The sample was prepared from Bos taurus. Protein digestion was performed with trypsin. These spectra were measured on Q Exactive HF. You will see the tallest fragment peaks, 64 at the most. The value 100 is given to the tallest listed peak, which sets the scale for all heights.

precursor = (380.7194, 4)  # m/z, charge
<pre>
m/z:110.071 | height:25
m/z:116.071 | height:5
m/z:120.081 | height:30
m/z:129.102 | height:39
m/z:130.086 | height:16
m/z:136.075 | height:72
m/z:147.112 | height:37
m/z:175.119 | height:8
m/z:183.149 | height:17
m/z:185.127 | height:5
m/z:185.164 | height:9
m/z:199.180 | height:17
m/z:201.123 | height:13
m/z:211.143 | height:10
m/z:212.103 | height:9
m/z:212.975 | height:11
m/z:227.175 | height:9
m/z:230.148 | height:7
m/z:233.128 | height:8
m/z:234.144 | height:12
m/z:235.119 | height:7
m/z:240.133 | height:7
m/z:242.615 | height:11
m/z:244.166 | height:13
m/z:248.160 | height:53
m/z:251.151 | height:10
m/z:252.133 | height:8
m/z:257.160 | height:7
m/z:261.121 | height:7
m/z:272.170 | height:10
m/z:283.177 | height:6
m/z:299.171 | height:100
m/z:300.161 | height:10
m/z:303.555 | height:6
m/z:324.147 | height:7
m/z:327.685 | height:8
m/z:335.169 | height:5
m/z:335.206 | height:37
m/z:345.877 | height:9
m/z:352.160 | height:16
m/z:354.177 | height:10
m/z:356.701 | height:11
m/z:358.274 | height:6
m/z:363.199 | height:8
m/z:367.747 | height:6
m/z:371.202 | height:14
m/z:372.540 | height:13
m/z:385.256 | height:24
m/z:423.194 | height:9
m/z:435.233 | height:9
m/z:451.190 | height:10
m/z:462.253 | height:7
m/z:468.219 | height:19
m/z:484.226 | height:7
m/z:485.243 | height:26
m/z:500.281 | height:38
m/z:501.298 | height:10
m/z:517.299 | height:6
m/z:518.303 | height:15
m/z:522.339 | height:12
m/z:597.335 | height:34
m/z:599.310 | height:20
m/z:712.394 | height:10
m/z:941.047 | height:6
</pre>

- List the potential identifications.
  KQNNPLLIHVDTK
How sure: 99%

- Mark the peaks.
  248.160 is y2, 129.102 is y1-H2O, 147.112 is y1, 120.081 is b2-H2O^2, 485.243 is b4, 110.071 is immonium H, 599.310 is y5, 468.219 is b4-NH3, 352.160 is internal-HVD, 130.086 is y1-NH3, 371.202 is b3, 356.701 is y6^2, 354.177 is b3-NH3, 300.161 is y5^2, 712.394 is y6, 345.877 is y9^3, 230.148 is y2-H2O, 240.133 is b2-NH3, 257.160 is b2, 462.253 is y4, 116.071 is y2-NH3^2

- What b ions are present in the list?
  b2, b3 and b4.